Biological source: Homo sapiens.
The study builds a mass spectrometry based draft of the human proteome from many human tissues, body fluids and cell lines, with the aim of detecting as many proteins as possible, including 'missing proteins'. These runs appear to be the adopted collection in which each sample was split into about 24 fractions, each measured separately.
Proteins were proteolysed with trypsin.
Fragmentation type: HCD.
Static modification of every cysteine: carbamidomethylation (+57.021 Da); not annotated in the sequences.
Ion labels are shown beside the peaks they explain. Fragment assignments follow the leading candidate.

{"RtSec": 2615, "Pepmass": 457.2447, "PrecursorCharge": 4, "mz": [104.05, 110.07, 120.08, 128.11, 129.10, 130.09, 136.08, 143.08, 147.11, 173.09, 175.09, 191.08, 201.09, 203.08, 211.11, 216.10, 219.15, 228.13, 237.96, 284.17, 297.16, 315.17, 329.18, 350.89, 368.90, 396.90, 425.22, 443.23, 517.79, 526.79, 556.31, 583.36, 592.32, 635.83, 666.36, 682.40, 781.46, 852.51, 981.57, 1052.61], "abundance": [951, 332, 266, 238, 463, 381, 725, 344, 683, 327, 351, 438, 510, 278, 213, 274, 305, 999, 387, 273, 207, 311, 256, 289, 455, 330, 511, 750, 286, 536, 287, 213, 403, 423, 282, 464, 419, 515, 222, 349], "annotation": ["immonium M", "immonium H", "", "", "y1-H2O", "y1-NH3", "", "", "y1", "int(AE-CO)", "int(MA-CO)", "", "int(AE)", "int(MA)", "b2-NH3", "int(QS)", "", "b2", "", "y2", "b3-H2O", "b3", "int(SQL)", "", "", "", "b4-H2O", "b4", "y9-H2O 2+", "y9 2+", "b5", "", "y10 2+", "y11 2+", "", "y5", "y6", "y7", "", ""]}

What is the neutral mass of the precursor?
1824.950 Da = 4 × (m/z − 1.00728).

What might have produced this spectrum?
VQSQLSMAEAVLREHK (99%)

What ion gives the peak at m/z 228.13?
The signal at m/z 228.13 is annotated b2: the first 2 residues (VQ), charge 1+.

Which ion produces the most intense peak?
Peak at m/z 228.13, assigned b2: the first 2 residues (VQ), charge 1+.

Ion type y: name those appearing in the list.
y1, y2, y5, y6, y7, y9, y10 and y11.

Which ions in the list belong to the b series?
b2, b3, b4 and b5.